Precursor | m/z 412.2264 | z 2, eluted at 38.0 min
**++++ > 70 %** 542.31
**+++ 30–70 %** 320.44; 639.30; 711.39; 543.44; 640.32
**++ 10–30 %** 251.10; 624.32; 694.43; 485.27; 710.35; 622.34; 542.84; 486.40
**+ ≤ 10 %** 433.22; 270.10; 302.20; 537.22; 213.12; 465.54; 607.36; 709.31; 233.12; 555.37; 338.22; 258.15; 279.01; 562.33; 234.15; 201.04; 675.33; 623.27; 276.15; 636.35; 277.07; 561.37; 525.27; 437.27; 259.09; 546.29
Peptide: IAPGFYR
ID confidence: high
Modifications: none; Molecular formula: C40H58N10O9; Explained intensity: 55%; Stretches of unproven order: Y6-R7
Ion assignments: y4+ (542.31); y5++ (320.44); y5+ (639.30); y5+ isotope (640.32); y3+ (485.27); y6+ (710.35); y5-NH3+ (622.34); y2+ (338.22); y5-NH3+ isotope (623.27); y4-NH3+ (525.27)

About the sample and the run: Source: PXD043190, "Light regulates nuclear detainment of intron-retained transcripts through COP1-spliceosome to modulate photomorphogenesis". The sample material stems from Arabidopsis thaliana. Experimental condition: genotype: DCS6 overexpression (YFP tag); treatment: immunoprecipitation bait DCS6 (YFP tag). The digest was prepared with trypsin. Spectra were acquired by HCD fragmentation; the instrument was Orbitrap Fusion. Fragment m/z values are accurate only to about 0.5.